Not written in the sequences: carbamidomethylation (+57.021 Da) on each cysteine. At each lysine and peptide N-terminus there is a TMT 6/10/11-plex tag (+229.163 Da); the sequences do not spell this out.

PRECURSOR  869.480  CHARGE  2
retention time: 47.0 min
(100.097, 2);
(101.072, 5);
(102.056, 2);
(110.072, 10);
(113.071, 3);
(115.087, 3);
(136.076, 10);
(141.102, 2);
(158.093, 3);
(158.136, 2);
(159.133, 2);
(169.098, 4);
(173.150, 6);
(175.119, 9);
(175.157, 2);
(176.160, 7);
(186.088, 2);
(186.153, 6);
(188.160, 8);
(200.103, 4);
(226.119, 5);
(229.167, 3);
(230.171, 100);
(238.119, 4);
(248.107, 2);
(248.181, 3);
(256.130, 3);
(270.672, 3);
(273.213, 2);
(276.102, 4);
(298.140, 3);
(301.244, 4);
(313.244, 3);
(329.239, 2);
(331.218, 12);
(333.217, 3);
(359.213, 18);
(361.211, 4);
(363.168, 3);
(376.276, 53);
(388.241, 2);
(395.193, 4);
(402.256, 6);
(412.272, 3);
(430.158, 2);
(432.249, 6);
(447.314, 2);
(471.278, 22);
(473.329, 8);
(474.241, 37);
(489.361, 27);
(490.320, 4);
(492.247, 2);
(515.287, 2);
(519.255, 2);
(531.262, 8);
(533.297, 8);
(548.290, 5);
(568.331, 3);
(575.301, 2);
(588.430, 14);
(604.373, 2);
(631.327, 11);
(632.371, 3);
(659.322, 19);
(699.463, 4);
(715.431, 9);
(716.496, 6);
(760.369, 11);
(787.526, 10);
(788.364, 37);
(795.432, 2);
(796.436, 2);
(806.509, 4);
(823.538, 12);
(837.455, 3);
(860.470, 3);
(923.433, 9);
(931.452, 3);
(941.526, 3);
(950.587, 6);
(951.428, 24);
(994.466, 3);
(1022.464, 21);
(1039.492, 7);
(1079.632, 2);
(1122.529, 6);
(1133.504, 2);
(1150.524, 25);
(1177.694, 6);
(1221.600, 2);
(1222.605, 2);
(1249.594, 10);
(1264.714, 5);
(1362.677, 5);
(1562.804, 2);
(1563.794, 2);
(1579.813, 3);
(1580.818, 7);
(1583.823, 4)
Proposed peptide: EDGQEYAQVIK - 0.99
Modified residues: only the fixed ones
Formula: C71[13C]8H126N16[15N]2O25
Calculated monoisotopic mass: 1736.9351 Da
Peak identities: 230.171 [cleaved tag]; 376.276 [y1]; 474.241 [b2]; 788.364 [b5]; 489.361 [y2]; 1150.524 [b8]; 951.428 [b6]; 1022.464 [b7]; 659.322 [b4]; 359.213 [b1]; 588.430 [y3]; 331.218 [a1]; 631.327 [a4]; 760.369 [a5]; 136.076 [Imm-Y]; 1249.594 [b9]; 787.526 [y5]; 923.433 [a6]; 531.262 [b3]; 716.496 [y4]; 950.587 [y6]; 1122.529 [a8]; 101.072 [Imm-Q]; 1264.714 [y9]; 1362.677 [b10]; 699.463 [y4-NH3]; 200.103 [internal AQ]; 994.466 [a7]; 860.470 [prec-H2O^2]; 363.168 [internal YAQ]; 158.093 [internal GQ-CO]; 430.158 [internal DGQE]; 102.056 [Imm-E]; 1079.632 [y7]; 186.088 [internal GQ]; 1133.504 [b8-NH3]; 1222.605 [a9 isotope]; 1221.600 [a9]

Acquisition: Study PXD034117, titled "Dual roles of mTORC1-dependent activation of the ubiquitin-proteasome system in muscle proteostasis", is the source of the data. The material is from Mus musculus. Conditions of this sample: material: skeletal muscle. The enzyme used for digestion was trypsin. The mass spectrometer used for acquisition was Q Exactive HF.